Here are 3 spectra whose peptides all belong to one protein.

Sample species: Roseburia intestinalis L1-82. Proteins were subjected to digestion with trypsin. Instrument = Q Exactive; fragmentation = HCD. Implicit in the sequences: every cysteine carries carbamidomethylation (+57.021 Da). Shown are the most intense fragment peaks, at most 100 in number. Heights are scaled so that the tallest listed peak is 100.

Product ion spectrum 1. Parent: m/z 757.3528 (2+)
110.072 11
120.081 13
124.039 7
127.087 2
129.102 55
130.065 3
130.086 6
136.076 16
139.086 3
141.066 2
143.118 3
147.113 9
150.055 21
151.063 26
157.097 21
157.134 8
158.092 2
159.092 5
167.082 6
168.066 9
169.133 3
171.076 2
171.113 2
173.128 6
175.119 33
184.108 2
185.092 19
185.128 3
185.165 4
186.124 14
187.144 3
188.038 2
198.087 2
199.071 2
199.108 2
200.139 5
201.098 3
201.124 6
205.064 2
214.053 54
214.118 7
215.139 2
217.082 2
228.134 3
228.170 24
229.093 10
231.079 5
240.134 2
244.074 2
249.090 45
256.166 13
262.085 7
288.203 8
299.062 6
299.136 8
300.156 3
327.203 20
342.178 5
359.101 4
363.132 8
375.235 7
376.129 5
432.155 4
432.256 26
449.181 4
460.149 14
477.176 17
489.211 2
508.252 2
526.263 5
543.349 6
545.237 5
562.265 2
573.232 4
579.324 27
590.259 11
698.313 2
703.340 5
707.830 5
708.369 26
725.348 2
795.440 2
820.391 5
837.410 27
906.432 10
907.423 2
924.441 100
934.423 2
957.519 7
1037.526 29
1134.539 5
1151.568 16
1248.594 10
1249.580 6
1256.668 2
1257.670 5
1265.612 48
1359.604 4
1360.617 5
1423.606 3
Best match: TM[+15.9949]NNLSEEFGSIR
Probability correct: 0.99
Also possible: none close
Peak labels:
imm F	120.081
y1-NH3	158.092
int LS-CO	173.128
y1	175.119
b2-CH4SO	185.092
int SE-H2O	199.071
int NL-CO	200.139
int NN-CO	201.098
int LS	201.124
int SE	217.082
int NL	228.134
int NN	229.093
b2-H2O	231.079
b2	249.090
int M[+15.9949]N	262.085
y2	288.203
b3-CH4SO	299.136
int NNL	342.178
b3	363.132
y3	375.235
int M[+15.9949]NN	376.129
y4	432.256
a4	449.181
b4-NH3	460.149
b4	477.176
int M[+15.9949]NNL	489.211
b5-CH4SO	526.263
a5	562.265
b5-NH3	573.232
y5	579.324
b5	590.259
y12-NH3++	698.313
y6	708.369
prec-CH4SO++	725.348
y7-NH3	820.391
y7	837.410
y8-H2O	906.432
y8-NH3	907.423
y8	924.441
y9	1037.526
y10-NH3	1134.539
y10	1151.568
y11-NH3	1248.594
y11	1265.612

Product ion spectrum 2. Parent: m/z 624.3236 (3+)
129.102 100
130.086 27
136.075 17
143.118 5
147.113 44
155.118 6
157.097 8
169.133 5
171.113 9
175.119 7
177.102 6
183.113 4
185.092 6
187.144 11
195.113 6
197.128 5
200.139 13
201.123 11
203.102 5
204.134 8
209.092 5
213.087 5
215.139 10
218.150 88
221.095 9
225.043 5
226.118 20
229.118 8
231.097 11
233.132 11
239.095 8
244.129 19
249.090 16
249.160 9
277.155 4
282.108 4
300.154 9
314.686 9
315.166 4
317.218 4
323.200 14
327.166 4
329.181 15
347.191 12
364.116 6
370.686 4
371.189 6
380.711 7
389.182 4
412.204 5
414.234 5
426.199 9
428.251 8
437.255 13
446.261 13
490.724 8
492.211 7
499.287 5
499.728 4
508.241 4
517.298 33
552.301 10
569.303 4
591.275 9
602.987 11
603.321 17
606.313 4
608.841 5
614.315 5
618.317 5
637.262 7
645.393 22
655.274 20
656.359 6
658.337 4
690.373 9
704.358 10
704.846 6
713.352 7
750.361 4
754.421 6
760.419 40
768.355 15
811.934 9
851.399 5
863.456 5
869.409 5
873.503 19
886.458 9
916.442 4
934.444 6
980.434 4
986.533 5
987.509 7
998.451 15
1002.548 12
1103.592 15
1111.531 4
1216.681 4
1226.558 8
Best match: M[+15.9949]TDKYITEIDKAVEAK
Probability correct: 0.99
Also possible: none close
Peak labels:
y1-H2O	129.102
y1-NH3	130.086
imm Y	136.075
int AV-CO	143.118
y1	147.113
int AV	171.113
b2-CH4SO	185.092
int IT-CO	187.144
int IT-H2O	197.128
y2-H2O	200.139
y2-NH3	201.123
int TE-CO	203.102
int TE-H2O	213.087
int IT	215.139
y2	218.150
a2	221.095
int ID	229.118
int TE	231.097
int DK	244.129
b2	249.090
int YI-CO	249.160
int YI	277.155
int AVE	300.154
y6-NH3++	314.686
int DKA	315.166
y6++	323.200
y3-H2O	329.181
y3	347.191
b3	364.116
int AVEA	371.189
y7++	380.711
int DKAV	414.234
b7-H2O++	426.199
y4-H2O	428.251
y8++	437.255
y4	446.261
b8-H2O++	490.724
b4	492.211
y5-H2O	499.287
b8++	499.728
int TDKY	508.241
y5	517.298
y10++	552.301
b5-CH4SO	591.275
prec-CH4SO+++	602.987
prec-CH4SO+++ isotope	603.321
y11++	608.841
prec-H2O+++	618.317
b5-H2O	637.262
y6	645.393
b5	655.274
y12++	690.373
b6-CH4SO	704.358
b12++	713.352
y13++	754.421
y7	760.419
b6	768.355
y14++	811.934
b7-H2O	851.399
b7	869.409
y8	873.503
b8-H2O	980.434
b8	998.451
y9	1002.548
y10	1103.592
b9	1111.531
y11	1216.681
b10	1226.558

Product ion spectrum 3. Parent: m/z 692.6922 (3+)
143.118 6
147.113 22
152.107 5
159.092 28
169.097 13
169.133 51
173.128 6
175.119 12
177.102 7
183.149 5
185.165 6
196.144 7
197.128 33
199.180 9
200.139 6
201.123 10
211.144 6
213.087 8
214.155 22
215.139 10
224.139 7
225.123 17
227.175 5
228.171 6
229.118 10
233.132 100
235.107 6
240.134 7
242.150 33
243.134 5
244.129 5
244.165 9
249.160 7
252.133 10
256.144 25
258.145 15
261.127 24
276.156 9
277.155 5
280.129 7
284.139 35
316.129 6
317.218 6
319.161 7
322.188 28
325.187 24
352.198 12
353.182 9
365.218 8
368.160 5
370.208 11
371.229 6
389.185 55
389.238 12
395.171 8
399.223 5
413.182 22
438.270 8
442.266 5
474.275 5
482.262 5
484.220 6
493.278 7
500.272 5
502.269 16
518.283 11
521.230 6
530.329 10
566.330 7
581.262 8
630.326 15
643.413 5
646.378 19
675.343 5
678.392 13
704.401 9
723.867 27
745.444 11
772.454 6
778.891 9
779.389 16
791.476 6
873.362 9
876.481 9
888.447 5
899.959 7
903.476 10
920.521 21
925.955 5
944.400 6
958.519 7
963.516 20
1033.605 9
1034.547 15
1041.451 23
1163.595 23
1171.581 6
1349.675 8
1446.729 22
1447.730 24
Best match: M[+15.9949]IQIQPWEASMVKEIEK
Probability correct: 0.99
Also possible: none close
Peak labels:
y1	147.113
imm W	159.092
b2-CH4SO	197.128
a2	233.132
y2-H2O	258.145
b2	261.127
y2	276.156
b3-CH4SO	325.187
int QIQ	370.208
y3-H2O	371.229
b3	389.185
y3	389.238
int PWE-H2O	395.171
int PWE	413.182
b4-CH4SO	438.270
a4	474.275
y8++	482.262
int PWEA	484.220
y4-H2O	500.272
b4	502.269
y4	518.283
b5-CH4SO	566.330
b5	630.326
y5	646.378
y11++	675.343
y12++	723.867
y6	745.444
y13-H2O++	778.891
y13-NH3++	779.389
y7	876.481
y15-NH3++	899.959
y8	963.516
y9	1034.547
y10	1163.595
y11	1349.675
y12	1446.729
y12 isotope	1447.730

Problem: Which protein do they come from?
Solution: Ribosome-recycling factor (frr, C7GFX6).

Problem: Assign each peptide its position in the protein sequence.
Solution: TMNNLSEEFGSIR (15-27), MIQIQPWEASMVKEIEK (63-79), MTDKYITEIDKAVEAK (162-177).

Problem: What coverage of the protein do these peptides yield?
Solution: 25% coverage, from 46 of 184 residues.